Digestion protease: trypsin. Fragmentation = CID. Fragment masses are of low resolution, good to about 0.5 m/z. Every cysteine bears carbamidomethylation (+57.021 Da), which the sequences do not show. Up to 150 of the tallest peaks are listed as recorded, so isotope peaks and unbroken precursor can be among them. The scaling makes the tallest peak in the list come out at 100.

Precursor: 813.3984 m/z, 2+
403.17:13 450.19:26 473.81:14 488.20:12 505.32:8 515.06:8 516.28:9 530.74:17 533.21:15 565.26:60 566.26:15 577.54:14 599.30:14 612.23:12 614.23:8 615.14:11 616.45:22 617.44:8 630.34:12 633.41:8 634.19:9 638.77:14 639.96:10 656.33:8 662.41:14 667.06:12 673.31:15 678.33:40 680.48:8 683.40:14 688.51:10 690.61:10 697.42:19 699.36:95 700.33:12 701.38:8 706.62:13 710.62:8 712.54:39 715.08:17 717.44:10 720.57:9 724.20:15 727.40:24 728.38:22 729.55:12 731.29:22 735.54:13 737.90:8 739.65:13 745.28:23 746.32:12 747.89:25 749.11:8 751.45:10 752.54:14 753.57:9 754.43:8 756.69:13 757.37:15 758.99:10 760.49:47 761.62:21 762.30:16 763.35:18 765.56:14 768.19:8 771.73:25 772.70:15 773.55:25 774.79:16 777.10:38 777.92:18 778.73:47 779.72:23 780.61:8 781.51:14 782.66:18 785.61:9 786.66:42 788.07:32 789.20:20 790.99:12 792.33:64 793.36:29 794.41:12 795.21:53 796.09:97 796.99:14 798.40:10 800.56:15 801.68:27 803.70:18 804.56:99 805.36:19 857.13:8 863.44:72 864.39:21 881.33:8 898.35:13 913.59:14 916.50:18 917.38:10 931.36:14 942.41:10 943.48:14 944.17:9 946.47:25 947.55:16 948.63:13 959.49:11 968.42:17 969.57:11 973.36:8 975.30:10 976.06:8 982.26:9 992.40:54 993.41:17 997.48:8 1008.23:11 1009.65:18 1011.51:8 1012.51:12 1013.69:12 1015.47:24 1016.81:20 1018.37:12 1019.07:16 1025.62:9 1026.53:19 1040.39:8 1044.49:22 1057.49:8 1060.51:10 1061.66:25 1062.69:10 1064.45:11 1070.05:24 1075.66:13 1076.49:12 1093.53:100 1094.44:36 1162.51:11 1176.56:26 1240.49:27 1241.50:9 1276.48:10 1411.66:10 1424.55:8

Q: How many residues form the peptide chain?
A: Length: 14 residues.

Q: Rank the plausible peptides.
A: LTGNFTEANLDFQR
P(correct): 99%

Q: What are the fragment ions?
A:
450.19 → y3
565.26 → y4
678.33 → y5
792.33 → y6
863.44 → y7
992.40 → y8
1093.53 → y9
1240.49 → y10
1411.66 → y12
533.21 → b5
763.35 → b7
1176.56 → b11
516.28 → b5-NH3
931.36 → b9-NH3
1044.49 → b10-NH3
804.56 → precursor-H2O²⁺
566.26 → y4 M+1
793.36 → y6 M+1
864.39 → y7 M+1
993.41 → y8 M+1
1094.44 → y9 M+1
1241.50 → y10 M+1

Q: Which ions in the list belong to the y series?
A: y3, y4, y5, y6, y7, y8, y9, y10 and y12.

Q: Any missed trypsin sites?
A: No.

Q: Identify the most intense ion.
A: That's y9 at m/z 1093.53, in other words the last 9 residues (TEANLDFQR), charge 1+.